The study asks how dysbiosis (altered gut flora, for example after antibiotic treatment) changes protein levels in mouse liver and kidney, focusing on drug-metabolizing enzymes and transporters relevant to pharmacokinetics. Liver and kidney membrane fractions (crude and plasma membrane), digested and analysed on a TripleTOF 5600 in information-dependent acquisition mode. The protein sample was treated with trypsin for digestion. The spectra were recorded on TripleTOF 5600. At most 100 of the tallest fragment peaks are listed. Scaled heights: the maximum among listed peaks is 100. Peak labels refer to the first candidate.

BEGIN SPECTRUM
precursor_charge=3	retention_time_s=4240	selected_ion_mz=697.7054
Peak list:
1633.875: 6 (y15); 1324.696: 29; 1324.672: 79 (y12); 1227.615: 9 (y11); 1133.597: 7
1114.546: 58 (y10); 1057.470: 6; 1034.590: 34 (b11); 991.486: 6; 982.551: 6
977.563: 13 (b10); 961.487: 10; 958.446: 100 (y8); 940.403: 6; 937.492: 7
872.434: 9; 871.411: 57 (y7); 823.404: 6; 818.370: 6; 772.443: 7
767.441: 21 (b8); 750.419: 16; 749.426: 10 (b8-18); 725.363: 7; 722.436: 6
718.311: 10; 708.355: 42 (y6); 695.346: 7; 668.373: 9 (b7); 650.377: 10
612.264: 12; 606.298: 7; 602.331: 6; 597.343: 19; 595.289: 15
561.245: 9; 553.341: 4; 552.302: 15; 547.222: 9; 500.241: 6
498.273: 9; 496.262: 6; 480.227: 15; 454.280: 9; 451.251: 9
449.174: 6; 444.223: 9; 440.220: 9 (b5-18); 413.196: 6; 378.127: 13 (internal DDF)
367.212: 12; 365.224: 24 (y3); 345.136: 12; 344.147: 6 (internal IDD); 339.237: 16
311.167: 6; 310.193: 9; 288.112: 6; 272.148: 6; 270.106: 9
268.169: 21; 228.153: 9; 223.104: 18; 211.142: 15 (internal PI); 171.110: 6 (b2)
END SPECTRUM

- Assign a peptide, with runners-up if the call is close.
  GIGETPIVPLGVSYIDDFAK
How sure: very high

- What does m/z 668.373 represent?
  Assignment for m/z 668.373: b7, i.e. the first 7 residues (GIGETPI), charge 1+.